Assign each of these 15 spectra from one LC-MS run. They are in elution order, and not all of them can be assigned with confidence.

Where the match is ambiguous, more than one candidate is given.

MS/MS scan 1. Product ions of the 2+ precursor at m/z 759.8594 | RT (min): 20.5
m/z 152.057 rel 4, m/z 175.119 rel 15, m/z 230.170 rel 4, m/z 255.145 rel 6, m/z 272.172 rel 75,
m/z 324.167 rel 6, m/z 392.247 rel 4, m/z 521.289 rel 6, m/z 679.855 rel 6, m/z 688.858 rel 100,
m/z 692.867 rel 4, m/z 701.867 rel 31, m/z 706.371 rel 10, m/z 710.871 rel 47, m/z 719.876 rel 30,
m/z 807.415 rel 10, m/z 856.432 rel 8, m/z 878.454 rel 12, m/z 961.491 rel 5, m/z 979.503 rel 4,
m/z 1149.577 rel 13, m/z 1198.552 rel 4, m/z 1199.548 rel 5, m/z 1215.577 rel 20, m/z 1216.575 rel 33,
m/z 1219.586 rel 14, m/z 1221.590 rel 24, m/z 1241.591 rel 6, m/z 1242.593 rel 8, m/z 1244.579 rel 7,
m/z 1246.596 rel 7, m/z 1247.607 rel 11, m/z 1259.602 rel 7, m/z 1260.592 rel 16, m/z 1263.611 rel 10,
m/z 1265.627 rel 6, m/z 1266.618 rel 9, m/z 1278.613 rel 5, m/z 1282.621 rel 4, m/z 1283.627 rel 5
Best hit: [TMTpro]-SEGQTATTS[Phospho]PR - secure
Intensity explained: 35%
Specificity: one end was not made by the enzyme
Identified fragments: [(272.172, "y2"), (710.871, "precursor-H3PO4(2+)"), (175.119, "y1"), (1149.577, "b9-H3PO4"), (878.454, "b6"), (807.415, "b5"), (706.371, "b4"), (521.289, "b2"), (255.145, "y2-NH3"), (961.491, "b7-H2O"), (392.247, "b1"), (979.503, "b7")]

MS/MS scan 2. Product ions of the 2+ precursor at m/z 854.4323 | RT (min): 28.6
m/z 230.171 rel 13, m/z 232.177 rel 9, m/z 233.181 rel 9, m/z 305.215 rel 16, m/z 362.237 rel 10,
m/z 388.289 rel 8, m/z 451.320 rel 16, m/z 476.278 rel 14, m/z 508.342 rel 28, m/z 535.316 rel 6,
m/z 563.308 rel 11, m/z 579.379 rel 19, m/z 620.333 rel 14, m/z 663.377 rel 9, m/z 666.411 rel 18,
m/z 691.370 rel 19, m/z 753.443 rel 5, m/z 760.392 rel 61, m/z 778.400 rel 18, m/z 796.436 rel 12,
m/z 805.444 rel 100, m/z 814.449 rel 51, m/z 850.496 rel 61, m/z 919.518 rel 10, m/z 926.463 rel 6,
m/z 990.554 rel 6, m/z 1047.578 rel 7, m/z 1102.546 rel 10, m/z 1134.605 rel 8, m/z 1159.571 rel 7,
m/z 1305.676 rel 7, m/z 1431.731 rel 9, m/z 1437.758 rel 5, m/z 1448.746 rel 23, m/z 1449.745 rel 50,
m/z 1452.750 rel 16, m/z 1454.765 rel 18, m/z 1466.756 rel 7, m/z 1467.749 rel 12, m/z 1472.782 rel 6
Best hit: [TMTpro]-GNSGAS[Phospho]PSSAGK[TMTpro] - secure
Intensity explained: 62%
Specificity: one end was not made by the enzyme
Identified fragments: [(805.444, "precursor-H3PO4(2+)"), (850.496, "y6"), (760.392, "b6-H3PO4"), (508.342, "y2"), (691.370, "b5"), (579.379, "y3"), (666.411, "y4"), (451.320, "y1"), (305.215, "cleaved tag"), (620.333, "b4"), (476.278, "b2"), (563.308, "b3"), (362.237, "b1"), (919.518, "y7-H3PO4"), (1102.546, "b10-H3PO4"), (663.377, "a5"), (1134.605, "y10-H3PO4"), (1159.571, "b11-H3PO4"), (1047.578, "y9-H3PO4"), (990.554, "y8-H3PO4"), (535.316, "a3"), (753.443, "y5")]

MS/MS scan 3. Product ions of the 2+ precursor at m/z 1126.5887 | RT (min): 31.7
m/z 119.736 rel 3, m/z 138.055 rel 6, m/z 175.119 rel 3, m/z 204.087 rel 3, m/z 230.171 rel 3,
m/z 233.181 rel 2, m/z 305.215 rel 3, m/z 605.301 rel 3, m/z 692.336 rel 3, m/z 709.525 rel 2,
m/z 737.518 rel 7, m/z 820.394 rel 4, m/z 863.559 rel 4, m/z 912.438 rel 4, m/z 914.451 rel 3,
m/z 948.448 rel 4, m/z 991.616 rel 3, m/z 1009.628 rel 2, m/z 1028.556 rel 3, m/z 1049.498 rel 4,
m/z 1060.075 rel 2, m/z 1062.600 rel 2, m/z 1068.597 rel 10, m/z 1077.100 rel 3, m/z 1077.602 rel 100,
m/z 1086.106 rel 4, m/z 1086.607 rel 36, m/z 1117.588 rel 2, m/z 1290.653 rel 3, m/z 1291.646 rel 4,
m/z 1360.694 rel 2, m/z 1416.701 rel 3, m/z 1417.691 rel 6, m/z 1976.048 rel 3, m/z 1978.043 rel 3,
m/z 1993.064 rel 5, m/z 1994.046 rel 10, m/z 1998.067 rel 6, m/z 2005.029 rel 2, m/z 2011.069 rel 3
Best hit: [TMTpro]-K[TMTpro]GS[Phospho]QITQQSTNQSR selected as M+1 - secure
Intensity explained: 53%
Identified fragments: [(1077.602, "precursor-H3PO4(2+) M+1"), (737.518, "b1"), (948.448, "y8"), (1049.498, "y9"), (820.394, "y7"), (863.559, "b3-H3PO4"), (1291.646, "y11 M+1"), (1077.100, "precursor-H3PO4(2+)"), (175.119, "y1"), (305.215, "cleaved tag"), (605.301, "y5"), (692.336, "y6"), (991.616, "b4-H3PO4"), (1290.653, "y11"), (709.525, "a1")]

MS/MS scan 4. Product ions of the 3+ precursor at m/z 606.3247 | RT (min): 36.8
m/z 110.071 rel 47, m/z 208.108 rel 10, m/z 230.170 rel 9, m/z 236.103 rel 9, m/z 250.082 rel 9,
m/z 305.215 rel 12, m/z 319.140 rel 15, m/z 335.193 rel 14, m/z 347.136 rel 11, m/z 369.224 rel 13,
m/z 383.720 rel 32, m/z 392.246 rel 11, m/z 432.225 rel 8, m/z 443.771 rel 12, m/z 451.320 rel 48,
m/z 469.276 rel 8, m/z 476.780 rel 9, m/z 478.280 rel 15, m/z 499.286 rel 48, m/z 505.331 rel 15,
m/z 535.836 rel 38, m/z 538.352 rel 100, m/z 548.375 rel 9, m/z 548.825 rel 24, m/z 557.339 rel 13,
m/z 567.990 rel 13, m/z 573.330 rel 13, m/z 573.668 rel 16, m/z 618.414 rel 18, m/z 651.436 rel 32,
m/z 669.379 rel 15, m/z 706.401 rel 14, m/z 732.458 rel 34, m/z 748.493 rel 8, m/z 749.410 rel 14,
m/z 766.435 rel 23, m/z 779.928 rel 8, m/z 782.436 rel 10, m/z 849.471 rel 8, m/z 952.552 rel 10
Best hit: [TMTpro]-SLLNHT[Phospho]PPSGRPR selected as M+1 - secure
Intensity explained: 39%
Identified fragments: [(110.071, "imm(H)"), (732.458, "b4"), (383.720, "y7(2+)"), (766.435, "y7"), (618.414, "b3"), (573.668, "precursor-H3PO4(3+) M+1"), (505.331, "b2"), (669.379, "y6"), (478.280, "int. LLNH"), (749.410, "y7-NH3"), (335.193, "y6(2+)"), (573.330, "precursor-H3PO4(3+)"), (305.215, "cleaved tag"), (392.246, "b1"), (952.552, "b6-H3PO4"), (476.780, "b6-H3PO4(2+)"), (849.471, "y8-H3PO4")]

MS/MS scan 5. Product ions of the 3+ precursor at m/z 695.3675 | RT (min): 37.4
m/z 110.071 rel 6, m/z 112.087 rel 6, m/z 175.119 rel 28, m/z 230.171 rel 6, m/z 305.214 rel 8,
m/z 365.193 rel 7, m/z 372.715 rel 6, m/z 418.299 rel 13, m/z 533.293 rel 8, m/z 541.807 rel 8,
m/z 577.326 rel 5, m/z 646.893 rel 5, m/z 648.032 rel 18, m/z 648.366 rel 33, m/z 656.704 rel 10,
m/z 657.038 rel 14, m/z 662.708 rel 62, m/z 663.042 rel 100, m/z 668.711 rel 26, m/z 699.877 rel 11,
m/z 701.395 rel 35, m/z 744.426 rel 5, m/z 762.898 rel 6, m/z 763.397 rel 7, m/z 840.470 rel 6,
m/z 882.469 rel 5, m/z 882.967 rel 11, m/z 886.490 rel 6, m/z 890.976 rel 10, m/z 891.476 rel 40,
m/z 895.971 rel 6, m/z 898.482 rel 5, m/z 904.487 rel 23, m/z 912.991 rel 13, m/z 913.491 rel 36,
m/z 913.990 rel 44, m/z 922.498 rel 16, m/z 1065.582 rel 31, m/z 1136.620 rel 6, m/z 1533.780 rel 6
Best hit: [TMTpro]-LTS[Phospho]SSAAPQRPISTQR - favoured; else [TMTpro]-LT[Phospho]SSSAAPQRPISTQR - outside chance
The fragments leave the site open.
Identified fragments (top candidate): [(663.042, "precursor-H3PO4(3+) M+1"), (662.708, "precursor-H3PO4(3+)"), (701.395, "y6"), (1065.582, "y9-NH3"), (175.119, "y1"), (418.299, "b1"), (699.877, "y13(2+)"), (533.293, "y9-NH3(2+)"), (305.214, "cleaved tag"), (541.807, "y9(2+)"), (840.470, "y7-NH3"), (1136.620, "y10-NH3"), (112.087, "imm(R-NH3)"), (577.326, "y10(2+)")]

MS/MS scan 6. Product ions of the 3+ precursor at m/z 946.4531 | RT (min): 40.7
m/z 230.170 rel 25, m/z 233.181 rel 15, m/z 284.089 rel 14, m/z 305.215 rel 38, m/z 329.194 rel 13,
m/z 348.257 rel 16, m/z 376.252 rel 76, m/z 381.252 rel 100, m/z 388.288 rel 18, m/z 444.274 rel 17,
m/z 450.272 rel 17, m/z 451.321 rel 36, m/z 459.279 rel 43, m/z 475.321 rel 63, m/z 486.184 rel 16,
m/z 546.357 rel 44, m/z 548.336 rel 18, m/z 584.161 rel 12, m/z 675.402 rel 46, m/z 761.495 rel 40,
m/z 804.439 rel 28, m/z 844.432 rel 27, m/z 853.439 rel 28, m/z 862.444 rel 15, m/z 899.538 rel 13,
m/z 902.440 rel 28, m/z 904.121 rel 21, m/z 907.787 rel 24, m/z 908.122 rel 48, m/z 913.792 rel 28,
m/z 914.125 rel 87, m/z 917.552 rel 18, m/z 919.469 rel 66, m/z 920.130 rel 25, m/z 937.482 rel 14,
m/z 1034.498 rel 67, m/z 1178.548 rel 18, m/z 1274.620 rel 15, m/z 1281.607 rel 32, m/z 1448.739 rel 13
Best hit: [TMTpro]-AVAEEDN[Deamidated]GSIGEET[Phospho]DSSPGRK[TMTpro] - uncertain; else [TMTpro]-AVAEEDNGSIGEETDSS[Phospho]PGRK[TMTpro] selected as M+1 - outside chance
Identified fragments (top candidate): [(381.252, "y4(2+)"), (914.125, "precursor-H3PO4(3+) M+1"), (376.252, "b1"), (1034.498, "b7"), (919.469, "b6"), (475.321, "b2"), (675.402, "b4"), (546.357, "b3"), (459.279, "y6-H2O(2+)"), (761.495, "y4"), (305.215, "cleaved tag"), (451.321, "y1"), (853.439, "y14-H3PO4(2+)"), (913.792, "precursor-H3PO4(3+)"), (804.439, "b5"), (917.552, "y6-H2O"), (1178.548, "b9"), (348.257, "a1"), (1448.739, "y11-H3PO4")]

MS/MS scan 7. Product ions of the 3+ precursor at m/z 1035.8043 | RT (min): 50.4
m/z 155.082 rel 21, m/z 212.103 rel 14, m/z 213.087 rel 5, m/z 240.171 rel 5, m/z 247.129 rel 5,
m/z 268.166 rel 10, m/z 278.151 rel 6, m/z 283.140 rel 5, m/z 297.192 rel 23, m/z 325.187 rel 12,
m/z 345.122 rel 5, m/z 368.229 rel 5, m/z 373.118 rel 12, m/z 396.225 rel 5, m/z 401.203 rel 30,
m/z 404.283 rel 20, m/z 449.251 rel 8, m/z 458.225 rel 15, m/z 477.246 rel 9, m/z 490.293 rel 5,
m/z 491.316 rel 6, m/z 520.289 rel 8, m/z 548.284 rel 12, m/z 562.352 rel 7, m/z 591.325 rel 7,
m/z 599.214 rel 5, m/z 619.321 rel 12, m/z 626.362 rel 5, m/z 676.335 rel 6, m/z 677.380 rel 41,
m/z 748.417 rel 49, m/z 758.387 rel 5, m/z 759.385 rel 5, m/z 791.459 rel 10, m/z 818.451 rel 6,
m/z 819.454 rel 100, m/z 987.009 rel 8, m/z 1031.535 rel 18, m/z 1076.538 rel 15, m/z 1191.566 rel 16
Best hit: [TMTpro]-VSADAAPDC[Carbamidomethyl]PETSNQT[Phospho]PPGPGAAAGPGID selected as M+1 - uncertain; else [TMTpro]-VSADAAPDC[Carbamidomethyl]PETS[Phospho]NQTPPGPGAAAGPGID selected as M+1 - outside chance; else [TMTpro]-VSADAAPDC[Carbamidomethyl]PET[Phospho]SNQTPPGPGAAAGPGID selected as M+1 - outside chance
The fragments leave the site open.
Identified fragments (top candidate): [(819.454, "b6"), (748.417, "b5"), (677.380, "b4"), (401.203, "y4"), (155.082, "int. PG"), (404.283, "b1"), (1031.535, "b8"), (1191.566, "b9"), (1076.538, "y13"), (458.225, "y5"), (212.103, "int. GPG"), (325.187, "int. GPGI"), (373.118, "int. PDC[Carbamidomethyl]"), (791.459, "a6"), (268.166, "int. PGI"), (477.246, "int. PPGPGA"), (562.352, "b3"), (491.316, "b2"), (599.214, "int. PDC[Carbamidomethyl]PE"), (213.087, "int. PD"), (283.140, "int. GPGA"), (247.129, "y2")]

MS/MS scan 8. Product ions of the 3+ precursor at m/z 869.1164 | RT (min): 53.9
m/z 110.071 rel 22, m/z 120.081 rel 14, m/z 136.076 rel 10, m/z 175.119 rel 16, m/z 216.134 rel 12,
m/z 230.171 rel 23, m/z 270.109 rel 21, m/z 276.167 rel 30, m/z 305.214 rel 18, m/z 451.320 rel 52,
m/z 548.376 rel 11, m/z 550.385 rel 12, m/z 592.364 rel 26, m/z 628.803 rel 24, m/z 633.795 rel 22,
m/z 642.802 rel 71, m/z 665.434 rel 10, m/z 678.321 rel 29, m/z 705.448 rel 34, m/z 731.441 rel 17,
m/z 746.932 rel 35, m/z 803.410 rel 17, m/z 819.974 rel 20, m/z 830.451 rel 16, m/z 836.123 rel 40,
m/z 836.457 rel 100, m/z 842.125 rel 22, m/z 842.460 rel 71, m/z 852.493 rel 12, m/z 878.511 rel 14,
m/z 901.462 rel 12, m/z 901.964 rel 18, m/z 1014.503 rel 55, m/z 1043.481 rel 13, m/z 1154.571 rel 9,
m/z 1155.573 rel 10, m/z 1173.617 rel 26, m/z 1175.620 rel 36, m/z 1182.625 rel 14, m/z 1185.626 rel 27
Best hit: [TMTpro]-SSLIPISGHRAS[Phospho]PNPVAMETR selected as M+1 - probable; else [TMTpro]-SSLIPIS[Phospho]GHRASPNPVAMETR selected as M+1 - outside chance
The fragments leave the site open.
Intensity explained: 42%
Identified fragments (top candidate): [(836.457, "precursor-H3PO4(3+) M+1"), (1014.503, "y9"), (836.123, "precursor-H3PO4(3+)"), (746.932, "b12-H3PO4(2+)"), (705.448, "b4"), (276.167, "y2"), (592.364, "b3"), (110.071, "imm(H)"), (901.964, "b14(2+) M+1"), (305.214, "cleaved tag"), (803.410, "y7"), (175.119, "y1"), (901.462, "b14(2+)"), (1155.573, "y11-H3PO4 M+1"), (1154.571, "y11-H3PO4")]

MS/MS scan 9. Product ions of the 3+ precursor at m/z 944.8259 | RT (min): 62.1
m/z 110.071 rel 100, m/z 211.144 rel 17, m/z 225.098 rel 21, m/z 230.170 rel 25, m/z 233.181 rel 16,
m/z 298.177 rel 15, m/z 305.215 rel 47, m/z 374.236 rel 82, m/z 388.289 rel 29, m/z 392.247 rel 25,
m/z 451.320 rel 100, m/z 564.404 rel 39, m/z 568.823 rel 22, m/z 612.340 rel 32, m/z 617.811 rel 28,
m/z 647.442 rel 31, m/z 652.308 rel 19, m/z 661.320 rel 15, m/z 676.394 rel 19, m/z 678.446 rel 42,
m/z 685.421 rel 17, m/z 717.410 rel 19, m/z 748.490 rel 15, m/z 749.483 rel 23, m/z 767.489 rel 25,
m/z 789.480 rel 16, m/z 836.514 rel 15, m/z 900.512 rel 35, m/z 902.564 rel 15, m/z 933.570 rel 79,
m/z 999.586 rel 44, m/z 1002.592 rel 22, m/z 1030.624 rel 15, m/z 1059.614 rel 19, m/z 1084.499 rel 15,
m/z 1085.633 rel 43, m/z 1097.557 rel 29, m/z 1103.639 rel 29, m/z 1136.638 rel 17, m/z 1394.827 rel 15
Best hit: [TMTpro]-S[Phospho]PTLSQVHSPLVTS[Phospho]PSANLK[TMTpro] selected as M+1 - probable; else [TMTpro]-SPT[Phospho]LSQVHSPLVTS[Phospho]PSANLK[TMTpro] selected as M+1 - outside chance; else [TMTpro]-SPTLS[Phospho]QVHSPLVTS[Phospho]PSANLK[TMTpro] selected as M+1 - outside chance
The fragments leave the site open.
Intensity explained: 67%
Identified fragments (top candidate): [(110.071, "imm(H)"), (451.320, "y1"), (933.570, "y6"), (305.215, "cleaved tag"), (999.586, "b7-H3PO4"), (678.446, "y3"), (564.404, "y2"), (900.512, "b6-H3PO4"), (612.340, "b9-H3PO4(2+)"), (1097.557, "b7"), (1103.639, "y8-H3PO4"), (617.811, "b8(2+)"), (749.483, "y4"), (568.823, "b8-H3PO4(2+)"), (1002.592, "y7-H3PO4"), (225.098, "int. HS"), (717.410, "b11-H3PO4(2+)"), (652.308, "b3-H2O"), (685.421, "b4-H3PO4"), (1136.638, "b8-H3PO4"), (211.144, "int. PL"), (661.320, "b9(2+)"), (298.177, "int. SPL"), (836.514, "y5")]

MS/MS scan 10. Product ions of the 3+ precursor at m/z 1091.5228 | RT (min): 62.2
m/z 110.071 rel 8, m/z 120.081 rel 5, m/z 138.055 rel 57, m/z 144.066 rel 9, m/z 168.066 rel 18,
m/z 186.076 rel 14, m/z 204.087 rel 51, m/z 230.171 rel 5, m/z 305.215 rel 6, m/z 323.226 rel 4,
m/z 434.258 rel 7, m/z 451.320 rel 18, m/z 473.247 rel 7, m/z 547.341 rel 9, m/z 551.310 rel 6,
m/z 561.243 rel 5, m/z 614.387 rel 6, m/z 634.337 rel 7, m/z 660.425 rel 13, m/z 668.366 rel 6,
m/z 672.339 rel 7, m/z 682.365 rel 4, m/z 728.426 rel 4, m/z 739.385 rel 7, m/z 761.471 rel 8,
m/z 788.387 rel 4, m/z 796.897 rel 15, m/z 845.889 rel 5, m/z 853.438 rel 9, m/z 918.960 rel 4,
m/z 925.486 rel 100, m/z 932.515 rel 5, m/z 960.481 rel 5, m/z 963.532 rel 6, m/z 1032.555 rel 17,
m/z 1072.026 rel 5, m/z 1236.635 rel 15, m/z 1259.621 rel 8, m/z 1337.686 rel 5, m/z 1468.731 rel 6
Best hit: [TMTpro]-ELLTSDS[Phospho]PPHNDIMTPVDPGVAQPNSR selected as M+1 - secure
Intensity explained: 53%
Identified fragments: [(925.486, "y9"), (1032.555, "b7-H3PO4"), (796.897, "b12-H3PO4(2+)"), (1236.635, "y12"), (660.425, "b3"), (547.341, "b2"), (853.438, "b13-H3PO4(2+)"), (110.071, "imm(H)"), (761.471, "b4"), (473.247, "y4"), (739.385, "b11-H3PO4(2+)"), (434.258, "b1"), (672.339, "y6"), (305.215, "cleaved tag"), (963.532, "b6"), (1468.731, "y14"), (561.243, "int. PPHND"), (845.889, "b12(2+)"), (1337.686, "y13"), (682.365, "b10-H3PO4(2+)"), (918.960, "b14-H3PO4(2+)")]

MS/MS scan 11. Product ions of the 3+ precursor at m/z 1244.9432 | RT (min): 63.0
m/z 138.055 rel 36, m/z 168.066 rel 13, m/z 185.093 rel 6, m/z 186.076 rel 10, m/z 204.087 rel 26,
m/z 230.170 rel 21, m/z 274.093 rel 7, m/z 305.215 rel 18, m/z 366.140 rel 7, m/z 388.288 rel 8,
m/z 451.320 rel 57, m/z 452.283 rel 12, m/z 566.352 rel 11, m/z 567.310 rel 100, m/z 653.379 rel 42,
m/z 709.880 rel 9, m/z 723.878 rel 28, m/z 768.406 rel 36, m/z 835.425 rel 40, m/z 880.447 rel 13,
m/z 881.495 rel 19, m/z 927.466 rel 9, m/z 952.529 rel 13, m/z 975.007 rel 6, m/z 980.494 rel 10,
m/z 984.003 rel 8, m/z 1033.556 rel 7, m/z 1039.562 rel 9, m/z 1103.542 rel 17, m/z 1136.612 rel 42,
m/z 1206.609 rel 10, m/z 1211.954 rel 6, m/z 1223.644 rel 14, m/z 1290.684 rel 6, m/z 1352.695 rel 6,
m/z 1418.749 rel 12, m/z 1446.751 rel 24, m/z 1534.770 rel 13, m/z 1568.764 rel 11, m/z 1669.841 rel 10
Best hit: [TMTpro]-FDPC[Carbamidomethyl]RPQLQPGS[Phospho]PSLVSEESPSAIDSDK[TMTpro] selected as M+1 - secure
Intensity explained: 74%
Identified fragments: [(567.310, "b2"), (451.320, "y1"), (653.379, "y3"), (1136.612, "y8"), (835.425, "b12-H3PO4(2+)"), (768.406, "y4"), (723.878, "b9(2+)"), (1446.751, "b9"), (881.495, "y5"), (305.215, "cleaved tag"), (1223.644, "y9"), (952.529, "y6"), (452.283, "b1"), (1418.749, "a9"), (566.352, "y2"), (1568.764, "y12"), (980.494, "b5"), (1206.609, "y9-NH3"), (1669.841, "b12-H3PO4"), (927.466, "b14-H3PO4(2+)"), (1039.562, "y7"), (984.003, "b15-H3PO4(2+)"), (185.093, "int. PS"), (1211.954, "precursor-H3PO4(3+)"), (1352.695, "y10")]

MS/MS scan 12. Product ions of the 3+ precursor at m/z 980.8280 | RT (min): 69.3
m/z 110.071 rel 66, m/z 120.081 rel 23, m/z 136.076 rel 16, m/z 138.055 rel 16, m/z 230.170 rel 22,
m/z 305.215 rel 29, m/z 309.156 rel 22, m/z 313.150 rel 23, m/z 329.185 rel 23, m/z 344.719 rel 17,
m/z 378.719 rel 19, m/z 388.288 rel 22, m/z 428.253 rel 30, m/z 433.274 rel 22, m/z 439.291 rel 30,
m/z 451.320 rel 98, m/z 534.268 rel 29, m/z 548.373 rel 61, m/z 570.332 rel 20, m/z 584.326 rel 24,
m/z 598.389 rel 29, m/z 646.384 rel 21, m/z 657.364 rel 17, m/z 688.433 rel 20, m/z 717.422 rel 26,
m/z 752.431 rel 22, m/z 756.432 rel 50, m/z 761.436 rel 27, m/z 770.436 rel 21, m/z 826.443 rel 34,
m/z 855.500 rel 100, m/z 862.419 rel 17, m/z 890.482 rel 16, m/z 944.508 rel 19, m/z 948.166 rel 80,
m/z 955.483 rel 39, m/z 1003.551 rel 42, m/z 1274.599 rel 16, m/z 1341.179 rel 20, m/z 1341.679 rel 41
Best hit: [TMTpro]-QHSVVPSQIFELEDGTS[Phospho]SYK[TMTpro] selected as M+1 - uncertain; else [TMTpro]-QHSVVPSQIFELEDGTSS[Phospho]YK[TMTpro] selected as M+1 - outside chance
The fragments leave the site open.
Identified fragments (top candidate): [(855.500, "b5"), (451.320, "y1"), (110.071, "imm(H)"), (756.432, "b4"), (428.253, "b5(2+)"), (305.215, "cleaved tag"), (584.326, "b8(2+)"), (120.081, "imm(F)"), (313.150, "int. PSQ"), (329.185, "b3(2+)"), (433.274, "b1"), (770.436, "y4-H3PO4"), (570.332, "b2"), (378.719, "b4(2+)"), (657.364, "b3"), (136.076, "imm(Y)")]

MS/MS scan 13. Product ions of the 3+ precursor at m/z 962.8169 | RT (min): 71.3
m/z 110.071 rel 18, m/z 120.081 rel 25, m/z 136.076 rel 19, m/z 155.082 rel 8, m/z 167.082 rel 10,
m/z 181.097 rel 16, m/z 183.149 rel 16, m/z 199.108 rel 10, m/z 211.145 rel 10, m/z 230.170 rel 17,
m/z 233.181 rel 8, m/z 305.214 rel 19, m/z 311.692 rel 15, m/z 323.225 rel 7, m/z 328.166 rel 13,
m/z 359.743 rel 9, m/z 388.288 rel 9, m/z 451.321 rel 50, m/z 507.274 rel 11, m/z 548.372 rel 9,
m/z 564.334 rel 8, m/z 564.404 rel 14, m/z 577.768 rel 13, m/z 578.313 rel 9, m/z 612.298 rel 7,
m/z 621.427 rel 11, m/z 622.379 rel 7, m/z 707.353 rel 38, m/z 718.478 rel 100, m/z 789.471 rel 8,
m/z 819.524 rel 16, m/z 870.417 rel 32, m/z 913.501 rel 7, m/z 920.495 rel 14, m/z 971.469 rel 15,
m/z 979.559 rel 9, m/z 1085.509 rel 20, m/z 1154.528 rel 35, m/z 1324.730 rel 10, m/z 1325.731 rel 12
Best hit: [TMTpro]-SDAEYTNS[Phospho]PLVPTFC[Carbamidomethyl]TPGLK[TMTpro] selected as M+1 - secure
Intensity explained: 75%
Identified fragments: [(718.478, "y4"), (451.321, "y1"), (707.353, "b4"), (1154.528, "b8-H3PO4"), (870.417, "b5"), (120.081, "imm(F)"), (1085.509, "b7"), (305.214, "cleaved tag"), (136.076, "imm(Y)"), (181.097, "int. PT-H2O"), (819.524, "y5"), (183.149, "int. PL-CO"), (971.469, "b6"), (564.404, "y2"), (1325.731, "y9 M+1"), (621.427, "y3"), (507.274, "b2"), (1324.730, "y9"), (199.108, "int. PT"), (211.145, "int. PL"), (979.559, "y6"), (359.743, "y4(2+)"), (578.313, "b3"), (155.082, "int. PG")]

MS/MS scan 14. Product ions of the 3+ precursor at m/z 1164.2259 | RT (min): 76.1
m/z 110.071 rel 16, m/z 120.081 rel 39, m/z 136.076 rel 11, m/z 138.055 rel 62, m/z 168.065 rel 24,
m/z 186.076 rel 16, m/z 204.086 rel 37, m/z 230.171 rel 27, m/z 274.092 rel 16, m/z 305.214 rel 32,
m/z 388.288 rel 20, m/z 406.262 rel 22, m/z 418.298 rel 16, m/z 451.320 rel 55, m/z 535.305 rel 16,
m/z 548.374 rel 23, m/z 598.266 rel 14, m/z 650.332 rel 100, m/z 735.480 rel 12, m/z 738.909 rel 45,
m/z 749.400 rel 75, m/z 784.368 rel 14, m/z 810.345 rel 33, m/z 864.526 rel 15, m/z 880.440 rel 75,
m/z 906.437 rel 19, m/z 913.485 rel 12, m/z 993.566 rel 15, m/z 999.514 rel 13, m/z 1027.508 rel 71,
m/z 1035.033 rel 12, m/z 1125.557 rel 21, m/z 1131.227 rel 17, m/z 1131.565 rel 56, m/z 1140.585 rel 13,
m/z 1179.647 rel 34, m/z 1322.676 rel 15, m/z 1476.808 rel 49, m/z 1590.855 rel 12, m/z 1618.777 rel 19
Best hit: [TMTpro]-TEDVMFIS[Phospho]DNESFNPSLWEEQRK[TMTpro] selected as M+1 - favoured; else [TMTpro]-TEDVMFISDNES[Phospho]FNPSLWEEQRK[TMTpro] selected as M+1 - outside chance
The fragments leave the site open.
Identified fragments (top candidate): [(650.332, "b3"), (880.440, "b5"), (749.400, "b4"), (1027.508, "b6"), (1131.565, "precursor-H3PO4(3+) M+1"), (451.320, "y1"), (1476.808, "y9"), (738.909, "y9(2+)"), (120.081, "imm(F)"), (1179.647, "y6"), (305.214, "cleaved tag"), (406.262, "b1"), (1131.227, "precursor-H3PO4(3+)"), (535.305, "b2"), (993.566, "y5"), (864.526, "y4"), (1140.585, "b7"), (999.514, "a6"), (1590.855, "y10"), (735.480, "y3")]

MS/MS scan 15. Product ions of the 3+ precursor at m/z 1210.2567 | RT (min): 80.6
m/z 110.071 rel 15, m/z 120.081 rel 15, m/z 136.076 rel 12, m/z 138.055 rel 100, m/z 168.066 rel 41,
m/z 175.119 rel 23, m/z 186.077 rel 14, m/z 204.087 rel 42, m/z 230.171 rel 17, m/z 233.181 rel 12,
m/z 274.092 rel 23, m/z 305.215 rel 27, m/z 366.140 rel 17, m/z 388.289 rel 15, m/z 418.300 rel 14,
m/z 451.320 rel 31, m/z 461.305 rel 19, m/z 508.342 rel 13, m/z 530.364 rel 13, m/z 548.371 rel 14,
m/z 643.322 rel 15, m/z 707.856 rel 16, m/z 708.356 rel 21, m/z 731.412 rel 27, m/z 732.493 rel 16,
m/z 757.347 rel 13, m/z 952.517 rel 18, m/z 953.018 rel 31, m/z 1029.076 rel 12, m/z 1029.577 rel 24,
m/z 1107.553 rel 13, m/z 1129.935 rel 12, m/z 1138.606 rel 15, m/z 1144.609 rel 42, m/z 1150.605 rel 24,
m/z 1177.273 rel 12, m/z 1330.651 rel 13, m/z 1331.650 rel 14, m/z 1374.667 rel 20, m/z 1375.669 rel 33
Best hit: [TMTpro]-SRNS[Phospho]FSSYAQLPK[TMTpro]PTS[Phospho]TYSLSSFFR selected as M+2 - outside chance; else [TMTpro]-S[Phospho]RNSFSSYAQLPK[TMTpro]PTS[Phospho]TYSLSSFFR selected as M+2 - outside chance; else [TMTpro]-SRNSFS[Phospho]SYAQLPK[TMTpro]PTS[Phospho]TYSLSSFFR selected as M+2 - outside chance; else [TMTpro]-SRNSFSS[Phospho]YAQLPK[TMTpro]PTS[Phospho]TYSLSSFFR selected as M+2 - outside chance
The fragments leave the site open.
Identified fragments (top candidate): [(1375.669, "y12-H3PO4 M+1"), (953.018, "y14-H3PO4(2+) M+1"), (305.215, "cleaved tag"), (731.412, "b4-H3PO4"), (1029.577, "b13-H3PO4(2+) M+1"), (175.119, "y1"), (708.356, "b10-H3PO4(2+) M+1"), (1374.667, "y12-H3PO4"), (952.517, "y14-H3PO4(2+)"), (707.856, "b10-H3PO4(2+)"), (643.322, "y5"), (120.081, "imm(F)"), (1107.553, "y9"), (1029.076, "b13-H3PO4(2+)"), (136.076, "imm(Y)")]

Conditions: This sample is of Homo sapiens origin. The proteins were cleaved with trypsin. The fragmentation method was HCD, and the measurements were made on Orbitrap Exploris 480.